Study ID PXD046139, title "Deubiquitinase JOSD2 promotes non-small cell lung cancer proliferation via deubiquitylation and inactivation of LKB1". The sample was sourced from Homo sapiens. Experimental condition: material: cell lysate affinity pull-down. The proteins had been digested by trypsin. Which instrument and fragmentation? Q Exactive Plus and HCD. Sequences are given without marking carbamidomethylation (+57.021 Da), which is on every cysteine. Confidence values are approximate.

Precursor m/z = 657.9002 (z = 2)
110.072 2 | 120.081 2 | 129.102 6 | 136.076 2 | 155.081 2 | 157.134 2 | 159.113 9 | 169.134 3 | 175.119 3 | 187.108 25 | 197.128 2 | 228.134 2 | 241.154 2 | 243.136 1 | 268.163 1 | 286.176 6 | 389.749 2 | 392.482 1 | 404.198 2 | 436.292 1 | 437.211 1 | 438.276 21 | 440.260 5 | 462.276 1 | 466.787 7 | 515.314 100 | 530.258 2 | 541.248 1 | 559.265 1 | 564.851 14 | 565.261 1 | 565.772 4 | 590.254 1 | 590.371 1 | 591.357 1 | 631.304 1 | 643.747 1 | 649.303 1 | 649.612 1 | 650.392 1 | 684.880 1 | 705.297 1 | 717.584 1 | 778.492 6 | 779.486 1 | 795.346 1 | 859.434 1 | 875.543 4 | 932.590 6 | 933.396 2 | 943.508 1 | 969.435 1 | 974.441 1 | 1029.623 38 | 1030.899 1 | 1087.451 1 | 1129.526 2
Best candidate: SVVPGPPLKPAPR - high, 99%
Modified residues: none
Elemental formula: C61H103N17O15
Calculated monoisotopic mass: 1313.7820 Da
Mass error: +3.0 ppm
Backbone bonds with an ion: 6 of 12
Protein match: PHD and RING finger domain-containing protein 1 (PHRF1, Q9P1Y6)
Residues: 660-672
Protein's organism: Homo sapiens
Observed mass: 1313.786 Da
Order not fixed by the main ion series: S1-V2, G5-P6, P7-K9, P10-P12
Annotated peaks:
155.081 → PG internal
159.113 → a2
169.134 → VP-CO internal
175.119 → y1
187.108 → b2
197.128 → VP internal
268.163 → b3-H2O
286.176 → b3
389.749 → y7^2+
436.292 → PPLK internal
438.276 → b9^2+
440.260 → y4
466.787 → y9^2+
515.314 → y10^2+
564.851 → y11^2+
778.492 → y7
875.543 → b9
1029.623 → y10